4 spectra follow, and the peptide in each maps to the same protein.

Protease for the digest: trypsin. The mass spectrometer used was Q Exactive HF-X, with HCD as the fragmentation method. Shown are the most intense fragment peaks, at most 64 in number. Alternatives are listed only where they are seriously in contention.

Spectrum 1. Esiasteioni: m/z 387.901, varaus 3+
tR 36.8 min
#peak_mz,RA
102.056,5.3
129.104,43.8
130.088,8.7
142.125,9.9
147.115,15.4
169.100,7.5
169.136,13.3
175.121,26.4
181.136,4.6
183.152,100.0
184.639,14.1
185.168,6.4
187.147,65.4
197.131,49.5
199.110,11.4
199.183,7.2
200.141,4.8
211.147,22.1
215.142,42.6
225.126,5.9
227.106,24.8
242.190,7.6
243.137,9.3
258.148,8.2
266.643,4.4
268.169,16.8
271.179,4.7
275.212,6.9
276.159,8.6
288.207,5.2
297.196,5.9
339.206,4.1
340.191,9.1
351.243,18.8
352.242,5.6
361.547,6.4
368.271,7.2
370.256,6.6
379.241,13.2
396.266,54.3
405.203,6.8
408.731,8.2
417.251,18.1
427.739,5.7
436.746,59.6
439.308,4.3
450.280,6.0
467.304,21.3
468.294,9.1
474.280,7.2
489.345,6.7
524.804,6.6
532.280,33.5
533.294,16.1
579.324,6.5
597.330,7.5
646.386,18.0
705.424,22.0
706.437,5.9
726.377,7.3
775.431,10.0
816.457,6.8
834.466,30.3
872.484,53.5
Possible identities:
1. ITLETDTLKK | 0.99
Peak annotations:
* 102.056 = imm E
* 129.104 = y(1)-H2O
* 130.088 = y(1)-NH3
* 147.115 = y(1)
* 187.147 = a(2)
* 197.131 = b(2)-H2O
* 215.142 = b(2)
* 275.212 = y(2)
* 408.731 = y(7)-H2O++
* 474.280 = y(8)++
* 489.345 = y(4)
* 524.804 = y(9)++
* 705.424 = y(6)
* 816.457 = y(7)-H2O
* 834.466 = y(7)
Probably co-isolated: KAPVAPIPEIKEEK, charge 4, m/z 387.99; its peaks: b(2) 200.141, y(2) 276.159, b(3) 297.196, b(4) 396.266, y(3) 405.203, b(5) 467.304, y(5) 646.386, y(6) 775.431, y(7) 872.484

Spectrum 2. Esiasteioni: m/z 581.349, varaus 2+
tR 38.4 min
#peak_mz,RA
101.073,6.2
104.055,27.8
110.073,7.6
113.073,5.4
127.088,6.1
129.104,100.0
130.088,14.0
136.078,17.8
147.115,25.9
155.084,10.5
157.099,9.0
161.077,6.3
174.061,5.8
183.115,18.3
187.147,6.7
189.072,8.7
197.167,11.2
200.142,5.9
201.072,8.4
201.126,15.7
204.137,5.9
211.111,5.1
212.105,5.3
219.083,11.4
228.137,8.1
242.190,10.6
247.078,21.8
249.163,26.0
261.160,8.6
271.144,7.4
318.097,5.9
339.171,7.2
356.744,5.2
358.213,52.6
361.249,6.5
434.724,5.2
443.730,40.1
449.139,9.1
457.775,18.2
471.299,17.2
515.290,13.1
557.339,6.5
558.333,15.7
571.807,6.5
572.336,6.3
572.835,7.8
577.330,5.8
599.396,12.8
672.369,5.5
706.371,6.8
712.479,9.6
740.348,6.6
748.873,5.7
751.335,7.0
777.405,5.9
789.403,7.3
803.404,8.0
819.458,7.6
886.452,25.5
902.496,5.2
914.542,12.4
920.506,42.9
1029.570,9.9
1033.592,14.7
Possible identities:
1. KITLETDTLK | 0.99
Peak annotations:
* 129.104 = y(1)-H2O
* 130.088 = y(1)-NH3
* 147.115 = y(1)
* 242.190 = b(2)
* 361.249 = y(3)
* 572.835 = precursor-NH3++
* 577.330 = y(5)
* 706.371 = y(6)
* 819.458 = y(7)
* 902.496 = b(8)
* 920.506 = y(8)
* 1033.592 = y(9)

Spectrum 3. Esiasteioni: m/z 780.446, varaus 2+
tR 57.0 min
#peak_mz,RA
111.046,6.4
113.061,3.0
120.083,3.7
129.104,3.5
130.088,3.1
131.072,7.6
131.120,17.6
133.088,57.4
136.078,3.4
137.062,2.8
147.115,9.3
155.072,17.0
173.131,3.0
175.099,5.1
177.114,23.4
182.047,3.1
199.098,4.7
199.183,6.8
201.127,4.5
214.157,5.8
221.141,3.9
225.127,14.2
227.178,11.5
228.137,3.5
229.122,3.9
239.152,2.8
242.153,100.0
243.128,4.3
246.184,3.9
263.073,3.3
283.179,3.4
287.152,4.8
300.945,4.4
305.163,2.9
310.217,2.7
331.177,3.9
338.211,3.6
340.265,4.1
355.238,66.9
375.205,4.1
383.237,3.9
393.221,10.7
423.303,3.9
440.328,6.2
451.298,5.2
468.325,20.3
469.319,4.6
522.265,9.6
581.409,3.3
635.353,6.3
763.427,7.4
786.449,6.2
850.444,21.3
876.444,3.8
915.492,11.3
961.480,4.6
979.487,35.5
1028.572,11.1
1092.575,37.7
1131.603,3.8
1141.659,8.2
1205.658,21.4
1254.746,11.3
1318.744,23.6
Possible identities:
1. LQLLIESQLEM(ox)VK | 0.90
Peak annotations:
* 129.104 = y(1)-H2O
* 130.088 = y(1)-NH3
* 147.115 = y(1)
* 199.183 = internal LL-CO
* 214.157 = a(2)
* 225.127 = b(2)-NH3
* 227.178 = internal LL
* 242.153 = b(2)
* 246.184 = y(2)
* 338.211 = b(3)-NH3
* 340.265 = internal LLI
* 355.238 = b(3)
* 393.221 = y(3)
* 440.328 = a(4)
* 451.298 = b(4)-NH3
* 468.325 = b(4)
* 522.265 = y(4)
* 581.409 = b(5)
* 635.353 = y(5)
* 786.449 = y(7)-CH4SO
* 850.444 = y(7)
* 915.492 = y(8)-CH4SO
* 961.480 = y(8)-H2O
* 979.487 = y(8)
* 1028.572 = y(9)-CH4SO
* 1092.575 = y(9)
* 1141.659 = y(10)-CH4SO
* 1205.658 = y(10)
* 1254.746 = y(11)-CH4SO
* 1318.744 = y(11)

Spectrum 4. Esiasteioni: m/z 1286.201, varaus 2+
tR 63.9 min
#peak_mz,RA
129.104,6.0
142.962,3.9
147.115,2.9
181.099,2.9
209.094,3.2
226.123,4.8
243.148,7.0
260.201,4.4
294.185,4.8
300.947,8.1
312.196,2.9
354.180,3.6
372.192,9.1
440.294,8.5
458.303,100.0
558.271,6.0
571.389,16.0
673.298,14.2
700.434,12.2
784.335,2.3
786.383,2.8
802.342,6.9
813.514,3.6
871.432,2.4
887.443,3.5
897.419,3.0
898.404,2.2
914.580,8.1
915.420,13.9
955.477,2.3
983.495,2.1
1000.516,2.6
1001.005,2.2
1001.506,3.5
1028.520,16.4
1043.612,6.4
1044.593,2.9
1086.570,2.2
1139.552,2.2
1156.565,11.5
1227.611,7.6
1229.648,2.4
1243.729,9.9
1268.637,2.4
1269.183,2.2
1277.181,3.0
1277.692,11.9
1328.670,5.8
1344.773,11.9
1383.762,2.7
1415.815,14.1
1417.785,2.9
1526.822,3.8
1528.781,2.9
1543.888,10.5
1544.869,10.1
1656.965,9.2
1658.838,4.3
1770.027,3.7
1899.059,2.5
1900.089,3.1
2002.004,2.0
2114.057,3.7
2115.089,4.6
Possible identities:
1. NKEWDELLQATSLETIEIPTLK | 0.99
Peak annotations:
* 129.104 = y(1)-H2O
* 147.115 = y(1)
* 226.123 = b(2)-NH3
* 243.148 = b(2)
* 260.201 = y(2)
* 294.185 = internal IPT-H2O
* 312.196 = internal IPT
* 354.180 = b(3)-H2O
* 372.192 = b(3)
* 440.294 = y(4)-H2O
* 458.303 = y(4)
* 558.271 = b(4)
* 571.389 = y(5)
* 673.298 = b(5)
* 700.434 = y(6)
* 784.335 = b(6)-H2O
* 802.342 = b(6)
* 813.514 = y(7)
* 871.432 = b(15)-NH3++
* 897.419 = b(7)-H2O
* 898.404 = b(7)-NH3
* 914.580 = y(8)
* 915.420 = b(7)
* 1000.516 = a(8)
* 1001.005 = b(17)++
* 1001.506 = b(17)++ 13C
* 1028.520 = b(8)
* 1043.612 = y(9)
* 1139.552 = b(9)-NH3
* 1156.565 = b(9)
* 1227.611 = b(10)
* 1243.729 = y(11)
* 1277.181 = precursor-H2O++
* 1277.692 = precursor-NH3++
* 1328.670 = b(11)
* 1344.773 = y(12)
* 1415.815 = y(13)
* 1526.822 = y(14)-NH3
* 1528.781 = b(13)
* 1543.888 = y(14)
* 1656.965 = y(15)
* 1770.027 = y(16)
* 1899.059 = y(17)
* 2114.057 = b(18)

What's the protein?
DivIVA domain-containing protein (RAK27_15950, A0AAW9JTH2, Carnobacterium maltaromaticum).

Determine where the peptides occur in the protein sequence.
KITLETDTLK (113-122), ITLETDTLKK (114-123), LQLLIESQLEMVK (132-144), NKEWDELLQATSLETIEIPTLK (145-166).

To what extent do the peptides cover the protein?
The covered part amounts to 46 of 221 residues (21%).